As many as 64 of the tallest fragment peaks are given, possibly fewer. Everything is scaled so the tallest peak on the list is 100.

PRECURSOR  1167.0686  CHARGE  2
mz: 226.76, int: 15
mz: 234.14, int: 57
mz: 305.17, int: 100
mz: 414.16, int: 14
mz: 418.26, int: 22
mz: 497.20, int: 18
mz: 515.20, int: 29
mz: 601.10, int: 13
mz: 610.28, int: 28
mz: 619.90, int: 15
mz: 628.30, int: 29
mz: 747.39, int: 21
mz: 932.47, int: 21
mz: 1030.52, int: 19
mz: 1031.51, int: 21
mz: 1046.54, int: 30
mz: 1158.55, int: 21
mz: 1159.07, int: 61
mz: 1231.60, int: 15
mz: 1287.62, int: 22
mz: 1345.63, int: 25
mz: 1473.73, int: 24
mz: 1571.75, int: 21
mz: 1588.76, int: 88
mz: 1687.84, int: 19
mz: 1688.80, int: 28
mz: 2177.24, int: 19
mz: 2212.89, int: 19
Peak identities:
| m/z | ion |
|---|---|
| 234.14 | y2 +SK |
| 418.26 | y4 +LA |
| 747.39 | y7 +TNN |
| 932.47 | y9 +AN |
| 1231.60 | y12 +NAN |
| 1345.63 | y13 +N |
| 1473.73 | y14 +K |
| 1588.76 | y15 +D |
| 1687.84 | y16 +V |
| 1030.52 | y20²⁺ |
| 1287.62 | b13 |
| 1571.75 | y15-NH3 |
| 414.16 | b5-H2O |
| 515.20 | b6-H2O |
| 628.30 | b7-H2O |
| 1158.55 | parent-NH3²⁺ |
Top candidate: SGEGTTLVDKNNANANTNNLASK, probability 0.99
Calculated monoisotopic mass: 2332.1255 Da | Intensity explained: 55% | Protein match: Uncharacterized protein (PTTT1_LOCUS9026, A0A8J9S419) | Observed mass: 2332.123 Da | Residues the ladder does not order: S1-E3, G4-L7, N12-A13, A15-N16, T17-N19, L20-A21, S22-K23

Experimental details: The sample material stems from Phaeodactylum tricornutum. Cells grown in Mf medium, then 3 days iron-deficient ± 1 µM Ga(III)-DFCH; sonication with digitonin, acetone precipitation, trypsin digestion, ZipTip desalting; nanoLC C18 50 cm, 2 h gradient, Q Exactive Plus, HCD Top20 DDA. The sample was digested using trypsin. Run on Q Exactive Plus.